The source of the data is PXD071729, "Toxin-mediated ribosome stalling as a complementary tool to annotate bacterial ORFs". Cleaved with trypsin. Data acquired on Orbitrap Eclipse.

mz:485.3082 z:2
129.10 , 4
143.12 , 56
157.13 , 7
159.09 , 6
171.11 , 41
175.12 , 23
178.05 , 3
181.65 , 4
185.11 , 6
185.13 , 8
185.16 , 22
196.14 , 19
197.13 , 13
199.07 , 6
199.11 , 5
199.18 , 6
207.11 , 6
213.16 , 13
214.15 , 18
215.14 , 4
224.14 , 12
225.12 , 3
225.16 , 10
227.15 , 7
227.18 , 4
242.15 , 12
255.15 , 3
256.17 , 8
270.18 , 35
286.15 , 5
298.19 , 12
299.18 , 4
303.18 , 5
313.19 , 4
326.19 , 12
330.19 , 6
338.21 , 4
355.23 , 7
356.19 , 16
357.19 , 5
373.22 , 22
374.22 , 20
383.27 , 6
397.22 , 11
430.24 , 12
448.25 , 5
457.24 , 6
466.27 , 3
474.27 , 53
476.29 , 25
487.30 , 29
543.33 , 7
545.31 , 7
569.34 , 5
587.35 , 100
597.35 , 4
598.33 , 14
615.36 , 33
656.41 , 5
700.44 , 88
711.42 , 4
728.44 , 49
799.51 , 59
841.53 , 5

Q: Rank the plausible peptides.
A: AVVLITPTR (very high)

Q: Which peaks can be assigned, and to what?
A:
m/z 175.12: y1
m/z 373.22: y3
m/z 474.27: y4
m/z 587.35: y5
m/z 700.44: y6
m/z 799.51: y7
m/z 171.11: b2
m/z 270.18: b3
m/z 383.27: b4
m/z 356.19: y3-NH3
m/z 457.24: y4-NH3
m/z 569.34: y5-H2O
m/z 143.12: a2
m/z 185.16: int VL-CO
m/z 197.13: int IT-H2O
m/z 199.11: int TP
m/z 199.18: int LI-CO
m/z 213.16: int VL
m/z 215.14: int IT
m/z 227.18: int LI
Another precursor seems to contribute: QLLQLAQR/2 at m/z 485.30, with b2 242.15, y2 303.18, b3 355.23, y3 374.22, y4 487.30, y5 615.36, y6 728.44, y7 841.53